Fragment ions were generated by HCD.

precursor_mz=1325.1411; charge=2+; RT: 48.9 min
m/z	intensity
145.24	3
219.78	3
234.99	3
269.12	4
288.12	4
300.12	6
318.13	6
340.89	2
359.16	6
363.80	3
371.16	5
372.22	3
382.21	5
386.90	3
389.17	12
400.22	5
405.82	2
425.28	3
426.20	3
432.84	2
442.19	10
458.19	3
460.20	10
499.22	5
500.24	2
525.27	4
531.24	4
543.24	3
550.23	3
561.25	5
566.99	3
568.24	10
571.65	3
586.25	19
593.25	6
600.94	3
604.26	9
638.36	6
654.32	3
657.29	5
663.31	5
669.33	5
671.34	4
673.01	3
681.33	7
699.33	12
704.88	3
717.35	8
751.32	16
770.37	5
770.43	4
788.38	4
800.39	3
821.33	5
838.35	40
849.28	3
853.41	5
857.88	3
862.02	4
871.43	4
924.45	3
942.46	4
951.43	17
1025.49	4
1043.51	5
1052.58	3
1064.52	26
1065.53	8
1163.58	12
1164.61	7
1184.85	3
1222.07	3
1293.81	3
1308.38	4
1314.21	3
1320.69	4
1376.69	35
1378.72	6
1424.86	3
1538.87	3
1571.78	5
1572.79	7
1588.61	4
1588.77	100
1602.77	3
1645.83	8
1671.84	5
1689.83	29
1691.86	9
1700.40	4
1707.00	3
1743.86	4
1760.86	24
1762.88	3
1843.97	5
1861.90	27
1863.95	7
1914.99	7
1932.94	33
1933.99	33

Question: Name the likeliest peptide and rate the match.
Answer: TTDAAGSIATATPDGGVVLISGTGSNC[Carbamidomethyl]R (high)

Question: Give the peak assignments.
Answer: 593.25: y5+; 751.32: y7+; 838.35: y8+; 951.43: y9+; 1064.52: y10+; 1163.58: y11+; 1376.69: y14+; 1588.77: y16+; 1689.83: y17+; 1760.86: y18+; 1861.90: y19+; 1932.94: y20+; 318.13: b3+; 389.17: b4+; 460.20: b5+; 604.26: b7+; 788.38: b9+; 821.33: y8-NH3+; 300.12: b3-H2O+; 371.16: b4-H2O+; 442.19: b5-H2O+; 499.22: b6-H2O+; 586.25: b7-H2O+; 699.33: b8-H2O+; 770.37: b9-H2O+; 942.46: b11-H2O+; 1043.51: b12-H2O+; 288.12: internal TDA; 359.16: internal TDAA; 426.20: internal PDGGV; 525.27: internal PDGGVV

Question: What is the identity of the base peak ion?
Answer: m/z 1588.77: y16+, the last 16 residues (PDGGVVLISGTGSNCR), charge 1+.